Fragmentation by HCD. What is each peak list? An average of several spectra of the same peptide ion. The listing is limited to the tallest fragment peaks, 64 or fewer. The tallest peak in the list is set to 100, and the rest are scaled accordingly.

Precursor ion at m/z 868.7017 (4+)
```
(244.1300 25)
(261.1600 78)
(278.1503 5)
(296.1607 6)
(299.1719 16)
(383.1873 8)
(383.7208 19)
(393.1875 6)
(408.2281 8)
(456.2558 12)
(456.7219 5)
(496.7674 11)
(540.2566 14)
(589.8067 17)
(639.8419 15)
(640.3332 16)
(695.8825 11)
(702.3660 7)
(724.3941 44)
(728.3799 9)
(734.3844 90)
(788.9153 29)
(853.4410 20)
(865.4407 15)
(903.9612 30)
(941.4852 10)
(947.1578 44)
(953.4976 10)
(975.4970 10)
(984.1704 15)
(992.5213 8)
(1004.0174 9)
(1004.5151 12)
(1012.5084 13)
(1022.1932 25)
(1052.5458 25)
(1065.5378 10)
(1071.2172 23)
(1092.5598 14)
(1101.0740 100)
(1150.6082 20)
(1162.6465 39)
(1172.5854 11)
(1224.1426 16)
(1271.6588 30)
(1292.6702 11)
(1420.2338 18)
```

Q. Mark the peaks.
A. {"456.2558": "y4", "383.7208": "y7++ +GPR", "992.5213": "y9 +PE", "496.7674": "y9++", "589.8067": "y10++ +W", "695.8825": "y12++ +IV", "724.3941": "y13++ +G", "788.9153": "y14++ +E", "853.4410": "y15++ +E", "903.9612": "y16++ +T", "953.4976": "y17++ +V", "1004.0174": "y18++ +T", "1052.5458": "y19++ +P", "1101.0740": "y20++ +P", "734.3844": "y20+++", "1150.6082": "y21++ +V", "1224.1426": "y22++ +F", "1292.6702": "y23++ +H", "1420.2338": "y26++ +PGT", "947.1578": "y26+++", "1022.1932": "y28+++ +PQ", "1071.2172": "y29+++ +F", "261.1600": "b2 +LF", "408.2281": "b3 +F", "1172.5854": "b10", "1271.6588": "b11 +V", "975.4970": "y9-NH3", "1092.5598": "y20-NH3++", "278.1503": "internal PPT-H2O", "296.1607": "internal PPT", "393.1875": "internal PGTH", "540.2566": "internal PGTHF", "1004.5151": "y18++ iso1"}

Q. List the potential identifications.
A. LFFPQPGTHFVPPTVTEEGIVWPEGPRPPSR 99%

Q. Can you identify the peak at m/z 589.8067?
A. mz=589.8067; ion=y10++; description=the last 10 residues (WPEGPRPPSR), charge 2+

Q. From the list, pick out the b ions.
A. b2, b3, b10 and b11.

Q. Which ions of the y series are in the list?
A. y4, y7, y9, y10, y12, y13, y14, y15, y16, y17, y18, y19, y20, y21, y22, y23, y26, y28 and y29.